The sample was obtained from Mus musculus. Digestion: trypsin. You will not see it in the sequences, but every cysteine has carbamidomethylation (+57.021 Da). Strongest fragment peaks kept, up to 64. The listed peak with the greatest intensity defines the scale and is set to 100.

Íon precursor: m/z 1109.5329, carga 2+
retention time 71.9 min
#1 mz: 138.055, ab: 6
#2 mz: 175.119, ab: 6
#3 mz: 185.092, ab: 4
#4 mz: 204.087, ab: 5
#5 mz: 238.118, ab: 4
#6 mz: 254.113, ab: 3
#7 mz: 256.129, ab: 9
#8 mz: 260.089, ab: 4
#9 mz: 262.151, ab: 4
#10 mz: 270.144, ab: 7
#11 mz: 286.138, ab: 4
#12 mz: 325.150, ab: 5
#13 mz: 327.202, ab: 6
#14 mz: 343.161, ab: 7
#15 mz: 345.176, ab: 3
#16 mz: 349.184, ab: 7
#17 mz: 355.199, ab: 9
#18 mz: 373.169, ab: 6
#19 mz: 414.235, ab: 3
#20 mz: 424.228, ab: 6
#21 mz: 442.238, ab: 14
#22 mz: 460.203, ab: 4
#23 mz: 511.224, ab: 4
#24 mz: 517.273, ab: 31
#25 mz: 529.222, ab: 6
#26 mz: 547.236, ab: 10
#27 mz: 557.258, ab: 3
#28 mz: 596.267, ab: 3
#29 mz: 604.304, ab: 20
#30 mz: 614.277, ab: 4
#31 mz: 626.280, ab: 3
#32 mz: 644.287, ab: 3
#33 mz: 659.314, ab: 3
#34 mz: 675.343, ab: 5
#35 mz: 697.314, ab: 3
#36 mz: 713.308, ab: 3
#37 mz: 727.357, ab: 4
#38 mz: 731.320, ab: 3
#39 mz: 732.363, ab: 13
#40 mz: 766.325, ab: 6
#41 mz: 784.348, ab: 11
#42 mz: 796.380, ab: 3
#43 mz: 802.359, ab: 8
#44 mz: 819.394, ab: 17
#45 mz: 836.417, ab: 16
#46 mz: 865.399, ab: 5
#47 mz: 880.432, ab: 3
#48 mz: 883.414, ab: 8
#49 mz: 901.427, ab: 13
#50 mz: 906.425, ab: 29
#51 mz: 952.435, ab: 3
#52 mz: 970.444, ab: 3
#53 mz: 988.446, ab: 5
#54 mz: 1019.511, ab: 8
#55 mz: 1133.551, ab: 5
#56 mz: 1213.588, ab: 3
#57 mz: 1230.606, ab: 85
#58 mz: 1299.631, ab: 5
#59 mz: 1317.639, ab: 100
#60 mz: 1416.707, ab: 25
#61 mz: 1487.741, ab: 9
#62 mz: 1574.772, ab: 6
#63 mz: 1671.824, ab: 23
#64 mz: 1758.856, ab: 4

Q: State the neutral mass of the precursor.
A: Using (m/z − 1.00728) × 2, the mass is 2217.051 Da.

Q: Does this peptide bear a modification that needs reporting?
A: No, none.

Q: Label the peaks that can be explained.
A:
175.12	y1 +R
262.15	y2 +S
349.18	y3 +S
517.27	y5 +PA
604.30	y6 +S
675.34	y7 +A
732.36	y8 +G
819.39	y9 +S
906.43	y10 +S
1019.51	y11 +L
1133.55	y12 +N
1230.61	y13 +P
1317.64	y14 +S
1416.71	y15 +V
1487.74	y16 +A
1574.77	y17 +S
1671.82	y18 +P
836.42	y18++
1758.86	y19 +S
345.18	b4
460.20	b5 +D
547.24	b6 +S
644.29	b7 +P
731.32	b8 +S
802.36	b9 +A
901.43	b10 +V
1213.59	y13-NH3
1299.63	y14-H2O
270.14	b3-H2O
529.22	b6-H2O
626.28	b7-H2O
713.31	b8-H2O
784.35	b9-H2O
883.41	b10-H2O
970.44	b11-H2O
185.09	int SP
238.12	int PSA-H2O
256.13	int PSA
260.09	int GDS
286.14	int LGD
343.16	int SPSA
355.20	int PSAV
373.17	int SLGD

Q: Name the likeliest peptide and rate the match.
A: SSLGDSPSAVSPNLSSGASPASSR
Est. probability: 99%